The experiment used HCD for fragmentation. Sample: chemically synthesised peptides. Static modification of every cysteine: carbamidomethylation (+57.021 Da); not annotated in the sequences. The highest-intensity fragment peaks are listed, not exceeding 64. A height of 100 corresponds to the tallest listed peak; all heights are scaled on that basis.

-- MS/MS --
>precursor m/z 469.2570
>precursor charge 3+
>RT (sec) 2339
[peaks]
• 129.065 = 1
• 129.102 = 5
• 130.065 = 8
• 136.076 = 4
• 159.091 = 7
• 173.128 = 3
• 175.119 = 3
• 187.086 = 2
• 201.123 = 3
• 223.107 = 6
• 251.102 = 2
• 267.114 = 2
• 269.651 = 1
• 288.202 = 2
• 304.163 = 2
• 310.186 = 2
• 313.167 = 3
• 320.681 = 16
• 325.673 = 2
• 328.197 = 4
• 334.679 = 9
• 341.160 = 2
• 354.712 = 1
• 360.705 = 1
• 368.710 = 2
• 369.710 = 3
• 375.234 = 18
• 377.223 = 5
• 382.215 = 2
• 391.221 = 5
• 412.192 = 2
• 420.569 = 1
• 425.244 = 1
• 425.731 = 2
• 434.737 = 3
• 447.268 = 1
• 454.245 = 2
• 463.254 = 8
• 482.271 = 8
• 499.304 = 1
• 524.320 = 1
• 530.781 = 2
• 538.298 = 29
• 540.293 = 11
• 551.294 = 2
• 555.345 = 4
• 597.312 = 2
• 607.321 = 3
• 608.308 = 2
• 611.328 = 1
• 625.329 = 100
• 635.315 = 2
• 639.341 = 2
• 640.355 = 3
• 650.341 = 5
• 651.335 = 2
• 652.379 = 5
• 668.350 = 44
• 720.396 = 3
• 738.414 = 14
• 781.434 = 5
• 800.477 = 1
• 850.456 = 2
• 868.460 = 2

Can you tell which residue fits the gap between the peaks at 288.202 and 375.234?
The peaks are 87.032 apart, matching serine (S) with residue mass 87.032.

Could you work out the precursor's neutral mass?
Taking the proton mass 1.00728 off the m/z and then multiplying by 3 gives 1404.749 Da.

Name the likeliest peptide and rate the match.
GAKAPGWLSYSLR
Match probability: 99%
Not ruled out: none

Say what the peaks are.
m/z 175.119: y1+
m/z 288.202: y2+
m/z 375.234: y3+
m/z 538.298: y4+
m/z 269.651: y4++
m/z 625.329: y5+
m/z 313.167: y5++
m/z 738.414: y6+
m/z 369.710: y6++
m/z 129.065: b2+
m/z 328.197: b4+
m/z 482.271: b6+
m/z 668.350: b7+
m/z 334.679: b7++
m/z 781.434: b8+
m/z 391.221: b8++
m/z 868.460: b9+
m/z 434.737: b9++
m/z 607.321: y5-H2O+
m/z 608.308: y5-NH3+
m/z 304.163: y5-H2O++
m/z 720.396: y6-H2O+
m/z 360.705: y6-H2O++
m/z 530.781: y9-H2O++
m/z 310.186: b4-H2O+
m/z 650.341: b7-H2O+
m/z 325.673: b7-H2O++
m/z 382.215: b8-H2O++
m/z 850.456: b9-H2O+
m/z 425.731: b9-H2O++
m/z 640.355: a7+
m/z 463.254: precursor-H2O+++
m/z 173.128: int(LS-CO)
m/z 201.123: int(LS)
m/z 223.107: int(SY-CO)
m/z 251.102: int(SY)
m/z 341.160: int(PGW)
m/z 454.245: int(PGWL)
m/z 136.076: imm(Y)
m/z 159.091: imm(W)

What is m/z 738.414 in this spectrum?
You are looking at y6+ at m/z 738.414, which corresponds to the last 6 residues (LSYSLR), charge 1+.

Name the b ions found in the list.
b2, b4, b6, b7, b8 and b9.

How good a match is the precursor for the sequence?
Using the theoretical m/z of 469.2577, one obtains an error of -1.6 ppm.

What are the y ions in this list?
y1, y2, y3, y4, y5 and y6.